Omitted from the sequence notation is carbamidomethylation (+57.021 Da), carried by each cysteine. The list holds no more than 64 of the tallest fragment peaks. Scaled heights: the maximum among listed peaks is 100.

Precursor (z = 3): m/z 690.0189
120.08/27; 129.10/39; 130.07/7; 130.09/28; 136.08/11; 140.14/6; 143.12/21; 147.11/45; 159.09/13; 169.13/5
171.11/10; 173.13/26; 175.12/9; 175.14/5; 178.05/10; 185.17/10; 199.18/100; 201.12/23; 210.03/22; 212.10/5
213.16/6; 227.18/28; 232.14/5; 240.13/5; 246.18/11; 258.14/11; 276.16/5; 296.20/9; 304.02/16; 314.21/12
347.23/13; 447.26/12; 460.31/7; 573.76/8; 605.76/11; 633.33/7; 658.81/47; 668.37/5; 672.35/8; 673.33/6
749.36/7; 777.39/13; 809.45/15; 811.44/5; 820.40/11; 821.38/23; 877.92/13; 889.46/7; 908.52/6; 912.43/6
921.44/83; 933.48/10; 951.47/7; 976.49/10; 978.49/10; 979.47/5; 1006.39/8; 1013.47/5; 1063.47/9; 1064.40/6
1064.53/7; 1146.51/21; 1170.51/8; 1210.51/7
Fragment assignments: no assignments
Best match: no confident match

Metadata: Derived from Homo sapiens. Sample details: material: oocyte (single cell); time: germinal vesicle stage; treatment: none (immature). The proteins underwent trypsin digestion. Recorded with HCD fragmentation (instrument: Q Exactive HF).